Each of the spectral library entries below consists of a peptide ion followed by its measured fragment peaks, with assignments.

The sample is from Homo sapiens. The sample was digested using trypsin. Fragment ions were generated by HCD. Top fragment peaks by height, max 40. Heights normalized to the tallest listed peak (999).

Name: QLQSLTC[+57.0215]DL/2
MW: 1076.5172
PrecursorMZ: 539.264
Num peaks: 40
101.07 497 a1
110.07 614
119.08 227
129.10 358
132.10 999 y1
133.04 727 immonium C(cam)
136.08 257
138.13 235
175.12 239
183.15 236
185.06 231
197.13 388
201.12 590
225.12 260 b2-NH3
227.10 238
229.12 263 y2-H2O
242.15 259 b2
247.13 839 y2
262.09 506
262.15 304
276.06 752
286.10 232
311.17 290
327.18 233
341.15 666
353.18 360 b3-NH3
361.22 247
370.21 410 b3
377.11 367 internal-TC[+57.0215]D
407.16 383 y3
422.20 516
426.23 373
439.23 336 b4-H2O
454.23 377
454.72 259
457.24 301 b4
475.26 336
522.29 301
552.31 311 b5-H2O
653.36 231 b6-H2O
Probability: 0.99